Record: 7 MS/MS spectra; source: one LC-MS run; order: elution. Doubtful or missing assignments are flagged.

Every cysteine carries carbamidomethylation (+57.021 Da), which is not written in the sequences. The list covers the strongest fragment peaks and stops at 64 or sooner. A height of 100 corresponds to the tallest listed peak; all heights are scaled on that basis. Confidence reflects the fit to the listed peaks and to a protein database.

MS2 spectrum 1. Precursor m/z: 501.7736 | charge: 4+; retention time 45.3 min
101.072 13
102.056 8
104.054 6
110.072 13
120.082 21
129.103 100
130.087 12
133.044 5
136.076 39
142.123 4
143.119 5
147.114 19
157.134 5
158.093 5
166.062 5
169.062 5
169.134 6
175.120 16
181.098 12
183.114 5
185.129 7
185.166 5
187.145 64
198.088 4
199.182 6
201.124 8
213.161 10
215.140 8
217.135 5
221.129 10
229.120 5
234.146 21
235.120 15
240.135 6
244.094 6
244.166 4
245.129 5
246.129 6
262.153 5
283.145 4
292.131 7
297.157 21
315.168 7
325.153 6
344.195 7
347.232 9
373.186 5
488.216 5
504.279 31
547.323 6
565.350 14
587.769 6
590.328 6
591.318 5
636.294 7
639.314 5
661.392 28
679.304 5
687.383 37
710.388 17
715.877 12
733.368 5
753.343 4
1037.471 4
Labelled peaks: 175.120 [y1+ +R], 590.328 [y6+], 687.383 [y7+ +P], 344.195 [y7++], 715.877 [y13++], 215.140 [b2+ +TI], 158.093 [y1-NH3+], 187.145 [a2+], 373.186 [int(PFQ)], 488.216 [int(PFQD)], 101.072 [imm. Q], 102.056 [imm. E], 120.082 [imm. F]
ID: TIETKPFQDQKPGTSGLR with an M+1 precursor
Probability: 0.90
Modified residues: none
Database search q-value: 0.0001
Protein match: phosphoglucomutase (alpha-D-glucose-1,6-bisphosphate-dependent) (PGM2, A0A1D8PSA9)
Location: 8-25
Taxon: Candida albicans
Precursor neutral mass: 2003.065 Da (M+1 peak)

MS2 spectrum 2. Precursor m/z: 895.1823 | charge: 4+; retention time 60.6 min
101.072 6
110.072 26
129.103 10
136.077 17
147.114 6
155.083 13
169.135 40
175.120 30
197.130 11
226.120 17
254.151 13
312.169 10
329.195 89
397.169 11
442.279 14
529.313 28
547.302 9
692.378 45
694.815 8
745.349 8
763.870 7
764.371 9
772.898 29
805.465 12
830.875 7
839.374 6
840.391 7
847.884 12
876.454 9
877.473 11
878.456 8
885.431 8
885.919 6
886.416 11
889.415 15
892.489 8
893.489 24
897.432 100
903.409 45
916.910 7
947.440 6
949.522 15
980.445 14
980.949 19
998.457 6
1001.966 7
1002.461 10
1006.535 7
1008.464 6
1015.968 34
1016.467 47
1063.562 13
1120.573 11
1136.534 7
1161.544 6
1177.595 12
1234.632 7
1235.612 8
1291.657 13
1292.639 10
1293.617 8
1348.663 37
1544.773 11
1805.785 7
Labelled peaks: 175.120 [y1+ +R], 329.195 [y3+ +PG], 442.279 [y4+ +L], 529.313 [y5+ +S], 692.378 [y6+ +Y], 805.465 [y7+ +I], 892.489 [y8+ +S], 949.522 [y9+ +G], 1006.535 [y10+ +G], 1063.562 [y11+ +G], 1120.573 [y12+ +G], 1177.595 [y13+ +G], 1234.632 [y14+ +G], 1291.657 [y15+ +G], 1348.663 [y16+ +G], 1544.773 [y18+ +PV], 772.898 [y18++], 397.169 [b3+ +MQH], 1136.534 [b9+], 694.815 [b11++ +HD], 745.349 [b12++ +T], 839.374 [b14++ +TS], 1805.785 [b15+ +Q], 903.409 [b15++], 980.445 [b17++ +PG], 1015.968 [b18++ +A], 312.169 [y3-NH3+], 764.371 [y18-NH3++], 876.454 [y21-H2O++], 830.875 [b14-NH3++], 155.083 [int(PG)], 169.135 [int(PV-CO)], 197.130 [int(PV)], 226.120 [int(QP)], 254.151 [int(PVG)], 101.072 [imm. Q], 110.072 [imm. H], 136.077 [imm. Y], 893.489 [y8+ M+1], 980.949 [b17++ M+1], 1016.467 [b18++ M+1]
ID: MQHQNQQQLHDTTSQPGAPVGGGGGGGGSIYSLPGR with an M+3 precursor
Probability: 0.99
Modified residues: none
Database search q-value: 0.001
Protein match: ACB domain-containing protein (CAALFM_C302120WA, A0A1D8PJD5)
Location: 194-229
Taxon: Candida albicans
Precursor neutral mass: 3576.700 Da (M+3 peak)

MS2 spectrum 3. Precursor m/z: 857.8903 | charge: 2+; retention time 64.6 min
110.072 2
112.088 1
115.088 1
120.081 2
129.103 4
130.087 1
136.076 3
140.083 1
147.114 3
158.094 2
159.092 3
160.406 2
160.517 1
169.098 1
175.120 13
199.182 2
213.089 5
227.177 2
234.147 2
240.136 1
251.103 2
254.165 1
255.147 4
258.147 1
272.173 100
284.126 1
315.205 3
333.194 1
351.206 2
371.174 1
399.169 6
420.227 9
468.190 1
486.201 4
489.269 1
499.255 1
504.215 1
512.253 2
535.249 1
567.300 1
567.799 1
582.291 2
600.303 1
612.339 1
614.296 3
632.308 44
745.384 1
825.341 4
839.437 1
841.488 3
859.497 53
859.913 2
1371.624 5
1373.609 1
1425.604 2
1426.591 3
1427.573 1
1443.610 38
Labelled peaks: none
ID: unassigned
Precursor neutral mass: 1713.766 Da

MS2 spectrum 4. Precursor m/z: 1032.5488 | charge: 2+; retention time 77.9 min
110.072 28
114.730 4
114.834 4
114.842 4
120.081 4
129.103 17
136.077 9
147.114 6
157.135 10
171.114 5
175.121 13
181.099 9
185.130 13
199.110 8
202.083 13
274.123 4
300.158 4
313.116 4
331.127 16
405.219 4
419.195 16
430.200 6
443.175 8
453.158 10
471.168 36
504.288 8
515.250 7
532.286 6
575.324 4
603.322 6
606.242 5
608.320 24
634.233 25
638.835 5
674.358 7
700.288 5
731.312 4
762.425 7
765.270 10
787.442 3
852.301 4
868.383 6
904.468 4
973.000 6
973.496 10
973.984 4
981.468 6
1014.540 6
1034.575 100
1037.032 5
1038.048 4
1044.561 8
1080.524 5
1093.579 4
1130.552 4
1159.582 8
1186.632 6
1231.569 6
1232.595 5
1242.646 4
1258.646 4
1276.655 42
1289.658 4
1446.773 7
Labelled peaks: 147.114 [y1+ +K], 515.250 [y4+ +HCA], 731.312 [y6+ +TD], 868.383 [y7+ +H], 981.468 [y8+ +L], 1080.524 [y9+ +V], 1276.655 [y11+ +PV], 638.835 [y11++], 1446.773 [y13+ +GI], 904.468 [y16++ +PTY], 185.130 [b2+ +AI], 674.358 [b7+], 787.442 [b8+ +I], 129.103 [y1-H2O+], 1258.646 [y11-H2O+], 157.135 [a2+], 419.195 [int(PTYG)], 110.072 [imm. H], 136.077 [imm. Y]
ID: AIAPTYGIPVVLHTDHCAK with an M+1 precursor
Probability: 0.99
Modified residues: only the fixed ones
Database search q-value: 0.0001
Protein match: Fructose-bisphosphate aldolase (FBA1, Q9URB4)
Location: 95-113
Taxon: Candida albicans
Precursor neutral mass: 2063.083 Da (M+1 peak)

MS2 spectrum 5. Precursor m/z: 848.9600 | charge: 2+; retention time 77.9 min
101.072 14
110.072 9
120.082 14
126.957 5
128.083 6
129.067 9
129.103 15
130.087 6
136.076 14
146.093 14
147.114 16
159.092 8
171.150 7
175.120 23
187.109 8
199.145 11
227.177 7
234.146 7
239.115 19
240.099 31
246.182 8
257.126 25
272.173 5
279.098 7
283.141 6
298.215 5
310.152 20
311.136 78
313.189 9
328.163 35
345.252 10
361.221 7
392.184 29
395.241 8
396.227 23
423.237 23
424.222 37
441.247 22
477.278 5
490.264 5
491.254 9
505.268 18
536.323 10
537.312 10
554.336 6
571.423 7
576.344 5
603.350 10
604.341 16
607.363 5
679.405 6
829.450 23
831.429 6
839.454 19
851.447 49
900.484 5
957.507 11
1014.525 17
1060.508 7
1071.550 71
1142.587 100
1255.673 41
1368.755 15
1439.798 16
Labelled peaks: 175.120 [y1+ +R], 361.221 [y3+ +VS], 490.264 [y4+ +E], 603.350 [y5+ +I], 829.450 [y7+ +PE], 900.484 [y8+ +A], 957.507 [y9+ +G], 1014.525 [y10+ +G], 1071.550 [y11+ +G], 1142.587 [y12+ +A], 1255.673 [y13+ +I], 1368.755 [y14+ +L], 1439.798 [y15+ +A], 257.126 [b2+ +QQ], 328.163 [b3+ +A], 441.247 [b4+ +L], 554.336 [b5+ +I], 239.115 [b2-H2O+], 240.099 [b2-NH3+], 310.152 [b3-H2O+], 311.136 [b3-NH3+], 423.237 [b4-H2O+], 424.222 [b4-NH3+], 536.323 [b5-H2O+], 537.312 [b5-NH3+], 607.363 [b6-H2O+], 101.072 [a1+], 839.454 [prec-H2O++], 129.067 [int(AG)], 187.109 [int(VS)], 227.177 [int(LI)], 283.141 [int(GGAP)], 298.215 [int(ALI)], 313.189 [int(QAL)]
ID: QQALIAGGGAPEIEVSR with an M+1 precursor
Probability: 0.99
Modified residues: none
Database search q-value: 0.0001
Protein match: T-complex protein 1 subunit delta (CAALFM_C402780WA, A0A1D8PLN3)
Location: 423-439
Taxon: Candida albicans
Precursor neutral mass: 1695.905 Da (M+1 peak)

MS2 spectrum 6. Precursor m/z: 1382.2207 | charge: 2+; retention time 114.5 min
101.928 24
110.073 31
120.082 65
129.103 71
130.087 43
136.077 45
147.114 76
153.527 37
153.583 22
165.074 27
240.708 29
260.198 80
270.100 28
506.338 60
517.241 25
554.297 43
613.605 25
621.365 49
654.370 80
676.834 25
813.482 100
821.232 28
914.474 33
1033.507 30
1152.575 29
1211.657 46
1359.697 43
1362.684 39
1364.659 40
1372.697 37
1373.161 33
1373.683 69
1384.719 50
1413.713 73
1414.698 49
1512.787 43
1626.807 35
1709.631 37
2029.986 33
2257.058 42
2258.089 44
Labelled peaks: 147.114 [y1+ +K], 260.198 [y2+ +I], 506.338 [y4+ +FV], 621.365 [y5+ +D], 654.370 [b6+], 914.474 [b8+ +PY], 1211.657 [b11+ +TPV], 1413.713 [b13+ +SD], 1512.787 [b14+ +V], 1626.807 [b15+ +N], 129.103 [y1-H2O+], 130.087 [y1-NH3+], 1372.697 [prec-NH3++], 120.082 [imm. F], 136.077 [imm. Y]
ID: GNNVIRPYTPVSDVNQSGEIDFVIK with an M+2 precursor
Probability: 0.85
Modified residues: none
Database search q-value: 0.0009
Protein match: NADH-cytochrome b5 reductase 2 (MCR1, Q59M70)
Location: 99-123
Taxon: Candida albicans
Precursor neutral mass: 2762.427 Da (M+2 peak)

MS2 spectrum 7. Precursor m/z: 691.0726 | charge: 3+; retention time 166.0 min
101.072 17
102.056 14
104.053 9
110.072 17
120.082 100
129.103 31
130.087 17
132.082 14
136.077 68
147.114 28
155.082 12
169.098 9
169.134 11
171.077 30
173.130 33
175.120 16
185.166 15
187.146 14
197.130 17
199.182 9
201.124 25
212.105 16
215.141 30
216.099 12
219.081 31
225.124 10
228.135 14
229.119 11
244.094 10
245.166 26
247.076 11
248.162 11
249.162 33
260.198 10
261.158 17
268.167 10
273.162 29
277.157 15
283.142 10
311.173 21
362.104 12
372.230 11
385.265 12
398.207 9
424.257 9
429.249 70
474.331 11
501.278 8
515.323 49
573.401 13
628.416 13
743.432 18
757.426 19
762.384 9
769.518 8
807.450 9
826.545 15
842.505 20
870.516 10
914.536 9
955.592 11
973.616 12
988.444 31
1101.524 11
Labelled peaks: 147.114 [y1+ +K], 248.162 [y2+ +T], 515.323 [y5+ +PGL], 743.432 [y7+ +DL], 842.505 [y8+ +V], 955.592 [y9+ +L], 277.157 [b2+ +IY], 129.103 [y1-H2O+], 130.087 [y1-NH3+], 201.124 [y4-NH3++], 249.162 [a2+], 268.167 [int(LPG)], 311.173 [int(PNV)], 398.207 [int(SPNV)], 424.257 [int(PNVL)], 136.077 [imm. Y]
ID: IYSPNVLNLTLVDLPGLTK with an M+1 precursor
Probability: 0.90
Modified residues: none
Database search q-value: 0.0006
Protein match: dynamin GTPase (DNM1, A0A1D8PKC9)
Location: 171-189
Taxon: Candida albicans
Precursor neutral mass: 2070.196 Da (M+1 peak)

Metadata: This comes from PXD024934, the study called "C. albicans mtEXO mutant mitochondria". Source organism: Candida albicans. Experimental condition: material: isolated mitochondria; extract: FASP trypsin digest. For digestion, trypsin was used. Spectra were recorded on LTQ Orbitrap Elite using HCD fragmentation.